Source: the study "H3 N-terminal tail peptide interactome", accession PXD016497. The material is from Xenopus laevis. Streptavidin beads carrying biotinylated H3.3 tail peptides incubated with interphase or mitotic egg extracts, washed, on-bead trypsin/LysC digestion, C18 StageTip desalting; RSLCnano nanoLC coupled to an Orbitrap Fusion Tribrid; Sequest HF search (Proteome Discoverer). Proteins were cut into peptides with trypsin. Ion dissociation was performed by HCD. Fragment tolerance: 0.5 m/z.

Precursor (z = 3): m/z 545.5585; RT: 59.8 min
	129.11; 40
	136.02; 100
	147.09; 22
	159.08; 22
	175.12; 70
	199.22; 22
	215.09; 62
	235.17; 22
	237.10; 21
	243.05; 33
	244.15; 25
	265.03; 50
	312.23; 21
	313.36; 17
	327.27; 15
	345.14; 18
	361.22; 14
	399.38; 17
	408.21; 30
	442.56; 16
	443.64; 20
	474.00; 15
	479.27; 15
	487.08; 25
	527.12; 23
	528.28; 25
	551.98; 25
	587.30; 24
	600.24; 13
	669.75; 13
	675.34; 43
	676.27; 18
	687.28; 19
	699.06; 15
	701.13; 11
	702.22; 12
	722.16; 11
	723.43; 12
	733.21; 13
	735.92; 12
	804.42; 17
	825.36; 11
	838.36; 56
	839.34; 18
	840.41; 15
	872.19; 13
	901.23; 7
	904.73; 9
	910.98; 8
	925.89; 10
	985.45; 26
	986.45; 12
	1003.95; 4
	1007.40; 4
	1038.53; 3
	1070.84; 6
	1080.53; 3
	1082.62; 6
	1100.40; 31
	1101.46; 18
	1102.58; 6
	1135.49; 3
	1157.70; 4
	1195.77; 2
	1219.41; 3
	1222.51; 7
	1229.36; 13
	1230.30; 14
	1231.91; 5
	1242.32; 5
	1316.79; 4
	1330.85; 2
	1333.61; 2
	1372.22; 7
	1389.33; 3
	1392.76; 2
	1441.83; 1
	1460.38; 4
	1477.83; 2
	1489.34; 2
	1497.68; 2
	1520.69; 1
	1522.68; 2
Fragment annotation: {"136.02": "Y immonium", "175.12": "y1", "215.09": "a2", "243.05": "b2", "312.23": "y2", "399.38": "b6²⁺", "528.28": "y4-H2O", "675.34": "y5", "676.27": "y5 iso1", "838.36": "y6", "839.34": "y6 iso1", "985.45": "y7", "986.45": "y7 iso1", "1100.40": "y8", "1101.46": "y8 iso1", "1229.36": "y9", "1392.76": "y10"}
First choice: LEYEDFYECMHR
Certainty: 99%
Monoisotopic mass: 1633.6541 Da | Mass error: -0.3 ppm | Explained intensity: 41% | Cleavages seen: 8 of 11 | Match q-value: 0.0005 | Protein: NADH dehydrogenase [ubiquinone] iron-sulfur protein 5 (ndufs5.L, Q7T0P5) | Location: 58-69 | Organism: Xenopus laevis